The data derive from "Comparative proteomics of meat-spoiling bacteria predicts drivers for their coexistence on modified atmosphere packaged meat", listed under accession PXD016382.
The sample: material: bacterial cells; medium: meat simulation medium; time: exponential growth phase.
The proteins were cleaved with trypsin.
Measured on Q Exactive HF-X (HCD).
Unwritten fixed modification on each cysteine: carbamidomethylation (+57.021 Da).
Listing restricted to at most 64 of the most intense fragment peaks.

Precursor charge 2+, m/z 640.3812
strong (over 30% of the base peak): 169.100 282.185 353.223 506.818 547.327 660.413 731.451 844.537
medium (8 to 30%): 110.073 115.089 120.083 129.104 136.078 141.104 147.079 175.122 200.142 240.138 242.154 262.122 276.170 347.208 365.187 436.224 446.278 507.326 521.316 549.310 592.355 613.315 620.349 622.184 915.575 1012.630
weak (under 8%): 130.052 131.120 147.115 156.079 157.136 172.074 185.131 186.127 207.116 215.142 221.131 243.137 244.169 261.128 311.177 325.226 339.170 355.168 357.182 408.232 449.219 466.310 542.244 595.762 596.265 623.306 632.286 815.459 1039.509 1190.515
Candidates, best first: {"N[-17.0265]GIPALAITVATR": "weak, 55%"}
Measured neutral mass: 1278.748 Da
Annotated peaks:
| m/z | ion |
|---|---|
| 175.122 | y1 |
| 276.170 | y2 |
| 347.208 | y3 |
| 446.278 | y4 |
| 547.327 | y5 |
| 660.413 | y6 |
| 731.451 | y7 |
| 844.537 | y8 |
| 915.575 | y9 |
| 1012.630 | y10 |
| 506.818 | y10²⁺ |
| 365.187 | b4 |
| 436.224 | b5 |
| 549.310 | b6 |
| 620.349 | b7 |
| 240.138 | a3 |
| 408.232 | a5 |
| 521.316 | a6 |
| 592.355 | a7 |
| 141.104 | int(PA-CO) |
| 157.136 | int(AL-CO) |
| 169.100 | int(PA) |
| 185.131 | int(AL) |
| 215.142 | int(IT) |
| 282.185 | int(IPA) |
| 353.223 | int(PALA) |
| 466.310 | int(PALAI) |